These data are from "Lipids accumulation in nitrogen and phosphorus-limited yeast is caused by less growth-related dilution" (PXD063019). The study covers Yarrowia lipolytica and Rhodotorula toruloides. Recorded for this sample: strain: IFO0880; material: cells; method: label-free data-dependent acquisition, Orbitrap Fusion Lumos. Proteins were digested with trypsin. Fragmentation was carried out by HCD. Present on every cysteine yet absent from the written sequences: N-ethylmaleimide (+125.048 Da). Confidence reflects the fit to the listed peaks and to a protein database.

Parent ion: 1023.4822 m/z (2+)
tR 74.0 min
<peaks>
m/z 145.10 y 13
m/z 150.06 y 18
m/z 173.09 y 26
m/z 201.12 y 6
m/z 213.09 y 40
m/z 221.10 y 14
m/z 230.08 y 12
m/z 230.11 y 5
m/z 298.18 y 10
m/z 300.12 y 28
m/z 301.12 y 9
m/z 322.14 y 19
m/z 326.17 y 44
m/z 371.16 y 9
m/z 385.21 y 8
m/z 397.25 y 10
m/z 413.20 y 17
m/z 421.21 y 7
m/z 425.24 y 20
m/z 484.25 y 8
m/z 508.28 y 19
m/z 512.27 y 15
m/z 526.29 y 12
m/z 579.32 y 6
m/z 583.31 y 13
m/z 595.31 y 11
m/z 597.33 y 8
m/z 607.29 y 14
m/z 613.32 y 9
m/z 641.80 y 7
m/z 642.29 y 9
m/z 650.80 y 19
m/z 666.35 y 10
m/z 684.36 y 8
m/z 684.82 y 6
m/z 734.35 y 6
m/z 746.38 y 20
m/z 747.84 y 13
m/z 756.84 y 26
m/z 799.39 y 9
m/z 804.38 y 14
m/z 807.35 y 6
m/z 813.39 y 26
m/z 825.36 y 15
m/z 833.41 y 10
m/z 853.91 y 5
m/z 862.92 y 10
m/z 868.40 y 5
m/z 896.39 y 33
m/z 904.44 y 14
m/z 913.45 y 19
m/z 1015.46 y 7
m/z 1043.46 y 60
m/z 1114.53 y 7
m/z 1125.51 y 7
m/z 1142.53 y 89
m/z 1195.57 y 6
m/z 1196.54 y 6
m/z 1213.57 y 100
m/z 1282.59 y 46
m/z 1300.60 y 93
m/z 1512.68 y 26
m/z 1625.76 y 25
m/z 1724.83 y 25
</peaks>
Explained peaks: 150.06: y1 +M, 221.10: y2 +A, 322.14: y3 +T, 421.21: y4 +V, 746.38: y7 +PDL, 833.41: y8 +S, 904.44: y9 +A, 230.08: b2 +ND, 301.12: b3 +A, 825.36: b8, 896.39: b9 +A, 1043.46: b10 +F, 1142.53: b11 +V, 1213.57: b12 +A, 607.29: b12++, 1300.60: b13 +S, 650.80: b13++, 1512.68: b15 +PD, 756.84: b15++, 1625.76: b16 +L, 813.39: b16++, 1724.83: b17 +V, 862.92: b17++, 913.45: b18++ +T, 807.35: b8-H2O, 1125.51: b11-NH3, 1196.54: b12-NH3, 1282.59: b13-H2O, 641.80: b13-H2O++, 642.29: b13-NH3++, 747.84: b15-H2O++, 804.38: b16-H2O++, 853.91: b17-H2O++, 1015.46: a10, 1114.53: a11, 145.10: internal-TA-CO, 173.09: internal-TA, 201.12: internal-VT, 213.09: internal-PD, 300.12: internal-SPD, 326.17: internal-PDL, 371.16: internal-ASPD, 413.20: internal-SPDL, 425.24: internal-PDLV, 526.29: internal-PDLVT, 597.33: internal-PDLVTA
Sequence: NDANTATHAFVASPDLVTAM (confidence 99%)
Calculated mass: 2044.9524 Da; Error: -1.2 ppm; Share of listed intensity explained: 86%; Bonds covered: 13 of 19; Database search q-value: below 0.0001; Measured neutral mass: 2044.950 Da; Residues whose order the peaks leave open: N1-D2, N4-H8, P14-D15